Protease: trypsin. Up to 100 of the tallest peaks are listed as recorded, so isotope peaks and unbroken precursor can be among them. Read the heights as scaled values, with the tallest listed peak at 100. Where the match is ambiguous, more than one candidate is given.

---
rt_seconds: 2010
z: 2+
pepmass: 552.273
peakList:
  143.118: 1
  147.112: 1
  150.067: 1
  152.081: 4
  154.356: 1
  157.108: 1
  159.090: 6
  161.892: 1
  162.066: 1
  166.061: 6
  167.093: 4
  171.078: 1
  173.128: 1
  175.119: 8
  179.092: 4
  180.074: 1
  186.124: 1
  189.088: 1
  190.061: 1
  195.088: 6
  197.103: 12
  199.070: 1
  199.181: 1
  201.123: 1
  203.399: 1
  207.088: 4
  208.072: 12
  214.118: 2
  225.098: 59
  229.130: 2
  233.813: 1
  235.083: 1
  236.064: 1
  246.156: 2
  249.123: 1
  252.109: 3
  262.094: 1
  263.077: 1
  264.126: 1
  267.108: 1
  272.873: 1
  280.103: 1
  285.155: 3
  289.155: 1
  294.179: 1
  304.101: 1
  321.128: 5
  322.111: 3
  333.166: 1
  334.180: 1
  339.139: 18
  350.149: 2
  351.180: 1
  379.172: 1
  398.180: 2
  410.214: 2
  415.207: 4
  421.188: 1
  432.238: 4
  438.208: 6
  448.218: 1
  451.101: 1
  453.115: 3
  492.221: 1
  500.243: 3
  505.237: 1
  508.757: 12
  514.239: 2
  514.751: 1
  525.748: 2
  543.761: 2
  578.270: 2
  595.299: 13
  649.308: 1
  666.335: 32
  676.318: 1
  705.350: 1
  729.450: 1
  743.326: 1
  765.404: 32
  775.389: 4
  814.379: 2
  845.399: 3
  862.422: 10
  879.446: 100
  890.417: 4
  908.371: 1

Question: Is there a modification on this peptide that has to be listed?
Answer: Modifications to report: none.

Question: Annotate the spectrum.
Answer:
175.119  y1
246.156  y2
432.238  y3
595.299  y4
666.335  y5
765.404  y6
879.446  y7
508.757  y8(2+)
225.098  b2
339.139  b3
438.208  b4
157.108  y1-18
229.130  y2-17
415.207  y3-17
578.270  y4-17
649.308  y5-17
862.422  y7-17
500.243  y8-17(2+)
207.088  b2-18
321.128  b3-18
322.111  b3-17
492.221  b5-17
197.103  a2
410.214  a4
543.761  parent-17(2+)
186.124  int NV-28
214.118  int NV
252.109  int HN
285.155  int NVA
350.149  int YW
351.180  int HNV
421.188  int AYW
448.218  int NVAY
159.090  imm W

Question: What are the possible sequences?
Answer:
* SHNVAYWAR - 99%

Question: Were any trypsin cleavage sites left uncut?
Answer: None present.